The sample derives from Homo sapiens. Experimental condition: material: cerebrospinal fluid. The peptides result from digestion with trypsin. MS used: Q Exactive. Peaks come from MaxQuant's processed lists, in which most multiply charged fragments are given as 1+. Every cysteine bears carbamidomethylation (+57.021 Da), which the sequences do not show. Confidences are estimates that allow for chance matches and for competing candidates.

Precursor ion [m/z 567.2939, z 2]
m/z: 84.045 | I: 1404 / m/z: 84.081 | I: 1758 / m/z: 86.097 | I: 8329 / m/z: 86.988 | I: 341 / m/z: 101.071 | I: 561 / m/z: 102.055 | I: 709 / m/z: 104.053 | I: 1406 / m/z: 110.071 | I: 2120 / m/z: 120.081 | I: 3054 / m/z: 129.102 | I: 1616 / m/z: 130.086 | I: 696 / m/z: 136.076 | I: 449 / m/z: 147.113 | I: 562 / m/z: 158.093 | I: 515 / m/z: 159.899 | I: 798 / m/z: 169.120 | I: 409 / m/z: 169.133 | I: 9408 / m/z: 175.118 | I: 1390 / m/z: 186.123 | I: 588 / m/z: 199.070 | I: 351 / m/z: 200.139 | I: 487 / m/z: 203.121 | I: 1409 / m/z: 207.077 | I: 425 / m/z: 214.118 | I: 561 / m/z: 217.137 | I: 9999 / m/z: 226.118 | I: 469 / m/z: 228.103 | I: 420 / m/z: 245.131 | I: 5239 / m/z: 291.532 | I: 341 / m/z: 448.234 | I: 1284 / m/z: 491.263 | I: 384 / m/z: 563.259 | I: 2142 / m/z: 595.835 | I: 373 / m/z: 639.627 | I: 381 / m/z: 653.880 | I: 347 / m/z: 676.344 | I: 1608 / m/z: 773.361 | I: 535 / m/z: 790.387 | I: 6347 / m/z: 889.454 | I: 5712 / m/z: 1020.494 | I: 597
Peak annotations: 86.097 [L/I immonium]; 104.053 [M immonium]; 158.093 [y1-NH3]; 175.118 [y1]; 186.123 [int. VN-CO]; 214.118 [int. VN]; 217.137 [a2]; 245.131 [b2]; 448.234 [y3]; 563.259 [y4]; 676.344 [y5]; 773.361 [y6-NH3]; 790.387 [y6]; 889.454 [y7]; 1020.494 [y8]
Best match: LMVNLDCIR
P(correct): 0.99
Runners-up: n/a
PTMs: only the fixed ones
Mass error: -0.0 ppm
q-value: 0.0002
Protein match: Neurexin-3 (NRXN3, Q9Y4C0)